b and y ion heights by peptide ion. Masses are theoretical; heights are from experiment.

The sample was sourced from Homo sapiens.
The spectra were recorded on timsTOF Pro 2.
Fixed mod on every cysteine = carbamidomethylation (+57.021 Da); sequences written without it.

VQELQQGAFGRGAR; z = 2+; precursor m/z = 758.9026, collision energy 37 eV
357.177 = 100.0 <b3>, 470.261 = 74.7 <b4>, 598.320 = 15.5 <b5>, 791.427 = 59.1 <y8>, 919.486 = 15.5 <y9>, 1047.544 = 39.4 <y10>
1214.628 = 31.0 <b11>, 1342.686 = 46.5 <b13>

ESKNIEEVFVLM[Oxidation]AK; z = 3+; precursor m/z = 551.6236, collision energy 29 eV
345.177 = 25.0 <b3>, 541.284 = 12.5 <y9^2>, 654.847 = 100.0 <y11^2>, 718.895 = 37.5 <y12^2>, 724.406 = 9.9 <y6>, 762.411 = 4.2 <y13^2>

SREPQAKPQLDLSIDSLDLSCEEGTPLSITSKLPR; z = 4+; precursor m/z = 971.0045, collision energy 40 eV
373.183 = 32.1 <b3>, 385.256 = 46.9 <y3>, 399.217 = 82.7 <b7^2>, 507.819 = 12.3 <y9^2>, 513.351 = 30.9 <y4>, 556.345 = 50.6 <y10^2>
568.315 = 58.0 <b10^2>, 598.294 = 13.6 <b5>, 625.828 = 12.3 <b11^2>, 635.380 = 66.7 <y12^2>, 669.331 = 12.3 <b6>, 682.370 = 42.0 <b12^2>
699.901 = 100.0 <y13^2>, 782.428 = 82.7 <b14^2>, 797.426 = 32.1 <b7>, 814.515 = 14.8 <y7>, 839.942 = 30.9 <b15^2>, 883.458 = 59.3 <b16^2>
887.954 = 50.6 <y16^2>, 901.547 = 25.9 <y8>, 940.000 = 34.6 <b17^2>, 997.513 = 29.6 <b18^2>, 1002.009 = 12.3 <y18^2>, 1022.538 = 13.6 <b9>
1054.055 = 28.4 <b19^2>, 1097.571 = 51.9 <b20^2>, 1102.067 = 50.6 <y20^2>, 1111.683 = 53.1 <y10>, 1159.581 = 55.6 <y21^2>, 1259.639 = 29.6 <y23^2>
1269.753 = 29.6 <y12>, 1316.181 = 12.3 <y24^2>, 1363.733 = 30.9 <b12>, 1398.795 = 33.3 <y13>, 1534.248 = 35.8 <b28^2>